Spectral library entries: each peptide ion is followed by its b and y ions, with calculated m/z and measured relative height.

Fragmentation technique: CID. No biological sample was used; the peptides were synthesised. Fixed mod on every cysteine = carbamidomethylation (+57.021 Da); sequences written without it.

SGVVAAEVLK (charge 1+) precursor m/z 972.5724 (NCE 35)
343.198 / 6.0 b(4), 359.265 / 8.0 y(3), 414.235 / 11.0 b(5), 485.272 / 14.0 b(6), 488.308 / 10.0 y(4), 559.345 / 15.0 y(5), 614.314 / 94.0 b(7), 630.382 / 22.0 y(6), 713.383 / 100.0 b(8), 729.451 / 13.0 y(7),
826.467 / 38.0 b(9), 828.519 / 3.0 y(8), 885.540 / 1.0 y(9)

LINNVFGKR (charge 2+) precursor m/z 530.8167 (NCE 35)
175.119 / 11.4 y(1), 227.175 / 14.3 b(2), 303.214 / 5.7 y(2), 341.218 / 5.7 b(3), 360.235 / 14.3 y(3), 417.733 / 97.1 y(7)^2, 455.261 / 5.7 b(4), 474.275 / 34.3 y(8)^2, 507.304 / 57.1 y(4), 554.330 / 11.4 b(5),
606.372 / 20.0 y(5), 701.398 / 2.9 b(6), 720.415 / 20.0 y(6), 834.458 / 100.0 y(7), 886.515 / 5.7 b(8)

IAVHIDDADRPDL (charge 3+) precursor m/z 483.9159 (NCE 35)
185.128 / 13.3 b(2), 267.674 / 2.2 b(5)^2, 284.197 / 1.1 b(3), 308.158 / 2.2 y(5)^2, 325.187 / 10.0 b(6)^2, 343.677 / 3.3 y(6)^2, 344.182 / 8.9 y(3), 382.701 / 12.2 b(7)^2, 401.190 / 3.3 y(7)^2, 418.219 / 7.8 b(8)^2,
421.256 / 7.8 b(4), 458.704 / 3.3 y(8)^2, 475.733 / 5.6 b(9)^2, 500.283 / 10.0 y(4), 515.246 / 5.6 y(9)^2, 534.340 / 2.2 b(5), 553.783 / 16.7 b(10)^2, 583.775 / 14.4 y(10)^2, 602.309 / 4.4 b(11)^2, 615.310 / 34.4 y(5),
633.310 / 100.0 y(11)^2, 649.367 / 4.4 b(6), 659.823 / 65.6 b(12)^2, 668.828 / 92.2 y(12)^2, 686.347 / 11.1 y(6), 764.394 / 7.8 b(7), 801.374 / 8.9 y(7), 835.431 / 2.2 b(8), 916.401 / 6.7 y(8), 1029.485 / 4.4 y(9)

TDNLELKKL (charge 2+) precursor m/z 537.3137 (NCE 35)
217.082 / 10.0 b(2), 260.197 / 21.0 y(2), 331.125 / 11.0 b(3), 372.255 / 6.0 y(6)^2, 388.292 / 11.0 y(3), 407.719 / 1.0 b(7)^2, 429.276 / 100.0 y(7)^2, 444.209 / 7.0 b(4), 471.766 / 31.0 b(8)^2, 486.790 / 12.0 y(8)^2,
501.376 / 20.0 y(4), 573.251 / 9.0 b(5), 630.419 / 26.0 y(5), 686.336 / 13.0 b(6), 743.503 / 11.0 y(6), 814.430 / 8.0 b(7), 857.545 / 14.0 y(7), 942.525 / 6.0 b(8), 972.572 / 1.0 y(8)

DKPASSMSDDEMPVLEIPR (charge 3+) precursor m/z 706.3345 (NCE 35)
244.129 / 2.0 b(2), 272.172 / 9.0 y(2), 385.256 / 14.0 y(3), 412.219 / 67.0 b(4), 477.776 / 8.0 y(8)^2, 499.251 / 2.0 b(5), 514.298 / 31.0 y(4), 517.708 / 2.0 b(10)^2, 542.297 / 1.0 y(9)^2, 582.230 / 9.0 b(11)^2,
586.283 / 2.0 b(6), 627.382 / 43.0 y(5), 647.750 / 40.0 b(12)^2, 696.276 / 5.0 b(13)^2, 717.324 / 2.0 b(7), 726.451 / 11.0 y(6), 745.811 / 16.0 b(14)^2, 766.360 / 1.0 y(13)^2, 802.353 / 24.0 b(15)^2, 804.356 / 3.0 b(8),
809.876 / 3.0 y(14)^2, 823.504 / 100.0 y(7), 853.392 / 4.0 y(15)^2, 866.874 / 23.0 b(16)^2, 919.383 / 1.0 b(9), 923.416 / 15.0 b(17)^2, 937.437 / 10.0 y(17)^2, 954.544 / 7.0 y(8), 971.942 / 1.0 b(18)^2, 1034.410 / 3.0 b(10),
1083.587 / 1.0 y(9), 1163.452 / 11.0 b(11), 1294.493 / 37.0 b(12)

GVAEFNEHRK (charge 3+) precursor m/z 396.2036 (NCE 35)
157.097 / 7.0 b(2), 415.717 / 3.0 y(6)^2, 480.238 / 4.0 y(7)^2, 515.757 / 100.0 y(8)^2

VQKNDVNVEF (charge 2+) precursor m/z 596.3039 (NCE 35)
228.134 / 14.0 b(2), 295.129 / 20.0 y(2), 342.687 / 8.0 b(6)^2, 356.229 / 4.0 b(3), 394.197 / 7.0 y(3), 399.709 / 3.0 b(7)^2, 449.243 / 13.0 b(8)^2, 470.272 / 4.0 b(4), 482.740 / 1.0 y(8)^2, 508.240 / 19.0 y(4),
513.764 / 100.0 b(9)^2, 546.770 / 8.0 y(9)^2, 585.299 / 11.0 b(5), 607.309 / 2.0 y(5), 684.367 / 34.0 b(6), 722.336 / 1.0 y(6), 798.410 / 17.0 b(7), 836.378 / 4.0 y(7), 897.479 / 68.0 b(8), 964.473 / 34.0 y(8),
1026.521 / 9.0 b(9)

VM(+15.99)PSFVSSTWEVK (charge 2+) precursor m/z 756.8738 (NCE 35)
247.111 / 9.0 b(2), 431.196 / 1.0 b(4), 468.245 / 2.0 y(8)^2, 561.303 / 2.0 y(4), 578.264 / 3.0 b(5), 662.351 / 3.0 y(5), 677.333 / 6.0 b(6), 707.340 / 7.0 y(12)^2, 749.383 / 2.0 y(6), 836.415 / 11.0 y(7),
851.397 / 3.0 b(8), 935.483 / 9.0 y(8), 1082.552 / 5.0 y(9), 1169.584 / 1.0 y(10), 1266.636 / 100.0 y(11), 1267.566 / 32.0 b(11), 1366.635 / 4.0 b(12)

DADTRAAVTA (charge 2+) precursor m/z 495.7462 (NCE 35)
187.071 / 2.0 b(2), 191.103 / 29.0 y(2), 290.171 / 10.0 y(3), 302.098 / 2.0 b(3), 361.208 / 1.0 y(4), 400.698 / 6.0 b(8)^2, 403.146 / 4.0 b(4), 432.245 / 3.0 y(5), 438.233 / 3.0 y(9)^2, 451.222 / 100.0 b(9)^2,
559.247 / 3.0 b(5), 588.346 / 2.0 y(6), 630.284 / 4.0 b(6), 689.394 / 3.0 y(7), 701.321 / 27.0 b(7), 800.390 / 84.0 b(8), 804.421 / 7.0 y(8), 901.437 / 2.0 b(9)

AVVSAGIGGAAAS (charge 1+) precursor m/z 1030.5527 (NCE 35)
485.272 / 1.0 b(6), 546.288 / 2.0 y(7), 598.356 / 8.0 b(7), 603.310 / 6.0 y(8), 655.377 / 2.0 b(8), 674.347 / 4.0 y(9), 712.399 / 5.0 b(9), 761.379 / 9.0 y(10), 783.436 / 31.0 b(10), 854.473 / 60.0 b(11),
860.447 / 5.0 y(11), 925.510 / 100.0 b(12)

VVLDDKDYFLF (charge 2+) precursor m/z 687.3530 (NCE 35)
199.144 / 5.0 b(2), 279.170 / 28.0 y(2), 312.228 / 7.0 b(3), 426.239 / 8.0 y(3), 427.255 / 7.0 b(4), 474.229 / 2.0 y(7)^2, 531.743 / 3.0 y(8)^2, 542.282 / 10.0 b(5), 548.271 / 31.0 b(9)^2, 588.285 / 17.0 y(9)^2,
589.302 / 11.0 y(4), 604.814 / 100.0 b(10)^2, 637.819 / 5.0 y(10)^2, 670.377 / 6.0 b(6), 785.404 / 4.0 b(7), 832.424 / 4.0 y(6), 947.451 / 9.0 y(7), 948.467 / 24.0 b(8), 1062.478 / 25.0 y(8), 1095.536 / 97.0 b(9),
1175.562 / 55.0 y(9), 1208.620 / 32.0 b(10)

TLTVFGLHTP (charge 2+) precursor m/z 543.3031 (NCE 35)
215.139 / 29.4 b(2), 217.118 / 7.4 y(2), 262.645 / 5.9 y(5)^2, 316.187 / 11.8 b(3), 336.179 / 8.8 y(6)^2, 354.177 / 26.5 y(3), 415.255 / 19.1 b(4), 435.248 / 2.9 b(8)^2, 436.237 / 19.1 y(8)^2, 467.261 / 10.3 y(4),
485.771 / 42.7 b(9)^2, 524.283 / 64.7 y(5), 562.324 / 14.7 b(5), 619.345 / 5.9 b(6), 671.351 / 92.6 y(6), 732.429 / 19.1 b(7), 770.420 / 25.0 y(7), 869.488 / 22.1 b(8), 871.467 / 100.0 y(8), 970.536 / 25.0 b(9)